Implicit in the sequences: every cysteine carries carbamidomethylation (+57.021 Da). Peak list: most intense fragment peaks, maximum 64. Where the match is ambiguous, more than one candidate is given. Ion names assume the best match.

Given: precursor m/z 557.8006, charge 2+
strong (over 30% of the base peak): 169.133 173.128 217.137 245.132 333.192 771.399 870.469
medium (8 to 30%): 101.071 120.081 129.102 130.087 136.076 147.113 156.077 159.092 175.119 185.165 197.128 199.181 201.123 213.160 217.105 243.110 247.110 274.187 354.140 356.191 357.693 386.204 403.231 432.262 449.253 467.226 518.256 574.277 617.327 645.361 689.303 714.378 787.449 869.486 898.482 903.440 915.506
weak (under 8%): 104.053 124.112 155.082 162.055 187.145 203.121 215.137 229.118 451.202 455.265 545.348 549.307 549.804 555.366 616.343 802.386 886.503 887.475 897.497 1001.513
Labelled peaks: {"y1": 175.119, "y2": 274.187, "y3": 403.231, "y4": 518.256, "y5": 617.327, "y6": 714.378, "y6(2+)": 357.693, "y7": 771.399, "y7(2+)": 386.204, "y8": 870.469, "y9": 1001.513, "b2": 245.132, "a2": 217.137, "M immonium": 104.053}
Top candidate: LMVGPVDEVR - 99%
Modified residues: none
Theoretical neutral mass: 1113.5852 Da
Matched intensity: 36%
Backbone bonds with an ion: 9 of 9
Measured neutral mass: 1113.587 Da

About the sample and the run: Sample origin: Homo sapiens. Recorded for this sample: method: Q Exactive, LC-MS/MS. Precursors were fragmented using HCD.